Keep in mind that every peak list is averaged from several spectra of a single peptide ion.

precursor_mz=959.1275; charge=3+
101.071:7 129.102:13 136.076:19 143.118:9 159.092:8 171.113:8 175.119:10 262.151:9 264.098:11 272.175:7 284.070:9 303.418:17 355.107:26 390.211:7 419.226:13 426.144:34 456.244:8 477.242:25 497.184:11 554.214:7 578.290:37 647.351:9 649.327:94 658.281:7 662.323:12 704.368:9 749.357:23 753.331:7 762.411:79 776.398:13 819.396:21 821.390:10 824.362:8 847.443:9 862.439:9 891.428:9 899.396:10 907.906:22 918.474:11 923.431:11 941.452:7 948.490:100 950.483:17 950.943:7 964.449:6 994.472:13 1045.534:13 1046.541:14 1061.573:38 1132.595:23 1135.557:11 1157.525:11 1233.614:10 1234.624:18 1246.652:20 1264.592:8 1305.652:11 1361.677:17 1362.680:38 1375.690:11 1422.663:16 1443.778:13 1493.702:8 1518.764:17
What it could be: {"AVGKGAYEM(+15.99)AYSQQENALWLATSQSR": "secure, 99%"}
Formula: C124H191N35O42S
Explained intensity: 52%
Cleavages seen: 17 of 25
Taxon: Escherichia coli
Stretches of unproven order: A1-V2, G3-Y7, S12-Q14, N16-A17
Fragment assignments:
ion	m/z
y8	948.490
y6	649.327
y7	762.411
y9	1061.573
y5	578.290
y4	477.242
b17 2+	907.906
y11	1246.652
immonium Y	136.076
b8	776.398
b10	994.472
y12	1375.690
b9	923.431
b11	1157.525
y1	175.119
b17-NH3 2+	899.396
a2	143.118
y2	262.151
b7	647.351
immonium W	159.092
b2	171.113
y3	390.211
immonium Q	101.071
y16 2+	941.452
b18 2+	964.449

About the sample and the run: The sample comes from Escherichia coli. Ions fragmented via HCD.